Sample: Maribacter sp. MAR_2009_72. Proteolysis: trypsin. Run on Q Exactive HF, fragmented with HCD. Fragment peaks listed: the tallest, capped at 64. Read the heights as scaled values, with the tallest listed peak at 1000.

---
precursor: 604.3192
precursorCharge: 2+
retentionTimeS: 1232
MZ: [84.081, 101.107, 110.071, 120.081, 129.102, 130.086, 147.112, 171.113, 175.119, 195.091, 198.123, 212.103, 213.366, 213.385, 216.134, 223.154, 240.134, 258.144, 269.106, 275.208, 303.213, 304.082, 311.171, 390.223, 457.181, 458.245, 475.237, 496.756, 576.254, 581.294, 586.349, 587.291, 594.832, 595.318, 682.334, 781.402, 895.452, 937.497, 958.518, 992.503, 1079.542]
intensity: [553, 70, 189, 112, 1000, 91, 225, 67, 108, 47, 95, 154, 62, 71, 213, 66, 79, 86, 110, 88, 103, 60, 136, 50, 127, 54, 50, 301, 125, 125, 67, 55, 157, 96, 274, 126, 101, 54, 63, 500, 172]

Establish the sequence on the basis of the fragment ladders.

Precursor: m/z 604.3192; charge: 2+; neutral mass: 1206.624 Da.

The y ions, taken from the C-terminus, build up from water plus a proton (19.018):
y1 147.112: +128.094 = K
y 581.294: +434.182 = an open gap
y 682.334: +101.040 = T
y 781.402: +99.068 = V
y 895.452: +114.050 = N
y 992.503: +97.051 = P
y 1079.542: +87.039 = S
From the end of the y ladder to the whole peptide (MH+): 128.09 = K

Partial sequence: KSPNVT<434.182>K.

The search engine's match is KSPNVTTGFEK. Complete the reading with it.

TGFE accounts for the 434.182 gap (calc. 434.180).
Calculated mass 1206.624 Da; observed 1206.624 Da.

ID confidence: near certain, 99%
Peak labels: 147.112 = y1, 581.294 = y5, 682.334 = y6, 781.402 = y7, 895.452 = y8, 992.503 = y9, 496.756 = y9²⁺, 1079.542 = y10, 216.134 = b2, 129.102 = y1-H2O, 130.086 = y1-NH3, 258.144 = y2-H2O, 198.123 = b2-H2O, 101.107 = a1, 595.318 = p-H2O²⁺, 212.103 = PN internal, 311.171 = PNV internal, 84.081 = K-NH3 immonium, 120.081 = F immonium